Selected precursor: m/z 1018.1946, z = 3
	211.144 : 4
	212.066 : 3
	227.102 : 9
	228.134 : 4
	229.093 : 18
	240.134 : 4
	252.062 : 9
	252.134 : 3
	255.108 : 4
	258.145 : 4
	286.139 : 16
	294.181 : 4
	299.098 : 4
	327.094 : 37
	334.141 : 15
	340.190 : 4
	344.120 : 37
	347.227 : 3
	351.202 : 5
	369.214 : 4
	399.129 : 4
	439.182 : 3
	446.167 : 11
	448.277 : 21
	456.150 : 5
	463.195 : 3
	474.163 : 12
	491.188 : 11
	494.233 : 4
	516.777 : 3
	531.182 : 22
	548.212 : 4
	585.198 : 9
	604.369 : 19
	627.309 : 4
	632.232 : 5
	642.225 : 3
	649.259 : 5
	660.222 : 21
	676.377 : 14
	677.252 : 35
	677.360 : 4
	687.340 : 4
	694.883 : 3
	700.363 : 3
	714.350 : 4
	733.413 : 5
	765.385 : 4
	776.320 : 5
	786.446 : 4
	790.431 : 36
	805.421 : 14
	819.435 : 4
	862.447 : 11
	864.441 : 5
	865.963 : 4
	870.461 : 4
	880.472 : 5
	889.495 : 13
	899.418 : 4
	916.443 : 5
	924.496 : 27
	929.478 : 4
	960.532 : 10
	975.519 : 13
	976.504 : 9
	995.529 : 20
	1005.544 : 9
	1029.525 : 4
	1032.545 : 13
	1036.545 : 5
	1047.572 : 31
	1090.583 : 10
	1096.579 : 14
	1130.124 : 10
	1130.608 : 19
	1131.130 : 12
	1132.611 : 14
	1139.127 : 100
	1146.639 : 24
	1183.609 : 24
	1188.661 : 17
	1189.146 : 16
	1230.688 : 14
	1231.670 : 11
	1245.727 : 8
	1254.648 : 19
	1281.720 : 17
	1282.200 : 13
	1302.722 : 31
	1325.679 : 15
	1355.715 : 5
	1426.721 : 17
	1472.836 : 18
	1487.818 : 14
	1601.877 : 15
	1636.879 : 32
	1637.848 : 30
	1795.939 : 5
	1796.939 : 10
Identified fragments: 347.227 (y3 +SLK), 448.277 (y4 +T), 604.369 (y6 +GV), 733.413 (y7 +E), 790.431 (y8 +G), 889.495 (y9 +V), 960.532 (y10 +A), 1472.836 (y16), 1601.877 (y17 +E), 1795.939 (y19 +GH), 1005.544 (y21(2+) +TL), 1090.583 (y23(2+) +GI), 1139.127 (y24(2+) +P), 1188.661 (y25(2+) +V), 229.093 (b2 +(cam)-NG), 344.120 (b3 +D), 491.188 (b4 +F), 548.212 (b5 +G), 677.252 (b6 +E), 776.320 (b7 +V), 1130.124 (y24-H2O(2+)), 1130.608 (y24-NH3(2+)), 212.066 (b2-NH3), 327.094 (b3-NH3), 474.163 (b4-NH3), 531.182 (b5-NH3), 660.222 (b6-NH3), 463.195 (a4), 649.259 (a6), 228.134 (int. AVG), 240.134 (int. GVT-H2O), 258.145 (int. GVT), 286.139 (int. GEV), 334.141 (int. FGE), 369.214 (int. PGIT), 1796.939 (y19 M+1)
Match: (cam)-NGDFGEVPGITLGHEGVGVVTAVGEGVTSLK
Est. probability: 0.70
Neutral mass: 3051.562 Da

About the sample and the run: Enzyme: trypsin. Acquisition: HCD on Q Exactive HF.